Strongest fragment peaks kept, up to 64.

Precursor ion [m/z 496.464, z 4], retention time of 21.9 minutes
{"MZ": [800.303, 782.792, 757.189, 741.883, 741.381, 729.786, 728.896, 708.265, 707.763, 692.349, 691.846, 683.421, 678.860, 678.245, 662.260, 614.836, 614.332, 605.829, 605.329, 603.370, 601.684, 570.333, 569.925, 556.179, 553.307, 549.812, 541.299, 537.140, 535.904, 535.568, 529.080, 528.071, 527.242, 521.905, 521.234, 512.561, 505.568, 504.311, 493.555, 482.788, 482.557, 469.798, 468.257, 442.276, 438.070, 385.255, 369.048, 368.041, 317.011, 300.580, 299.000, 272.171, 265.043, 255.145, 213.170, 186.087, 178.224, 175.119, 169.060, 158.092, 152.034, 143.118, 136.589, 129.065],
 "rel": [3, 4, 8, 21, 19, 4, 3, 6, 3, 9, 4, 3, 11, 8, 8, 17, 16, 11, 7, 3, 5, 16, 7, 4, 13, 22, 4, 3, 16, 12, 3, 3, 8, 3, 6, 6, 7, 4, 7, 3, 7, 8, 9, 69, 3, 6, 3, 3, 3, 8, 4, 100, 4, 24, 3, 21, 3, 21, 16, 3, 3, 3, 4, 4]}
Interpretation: GQEC(cam)VEEC(cam)RVLQGLPR with an iron(III) ion in place of three protons (+52.911 Da) (unlocalised) - 90%
Organism: Homo sapiens | Measured neutral mass: 1981.827 Da
Peak annotations: y1 +R at 175.119; y2 +P at 272.171; y2(2+) at 136.589; y3 +L at 385.255; y4 +G at 442.276; y5 +Q at 570.333; y6 +L at 683.421; y8(2+) +RV at 469.798; y9(2+) +C(cam) at 549.812; y10(2+) +E at 614.332; y11(2+) +E at 678.860; b2 +GQ at 186.087; b3 +E(fe) at 368.041; b4 +C(cam) at 528.071; y2-17 at 255.145; y5-17 at 553.307; y9-17(2+) at 541.299; y10-18(2+) at 605.329; b2-17 at 169.060; a2 at 158.092; y10-18(2+)+i at 605.829; y10(2+)+i at 614.836

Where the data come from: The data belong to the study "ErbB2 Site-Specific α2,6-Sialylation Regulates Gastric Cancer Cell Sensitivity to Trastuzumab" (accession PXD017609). The sample was taken from Homo sapiens. Conditions of this sample: material: ErbB2 immunoprecipitate, gel band. Digestion: trypsin. Instrument: Orbitrap Fusion; fragmentation: HCD.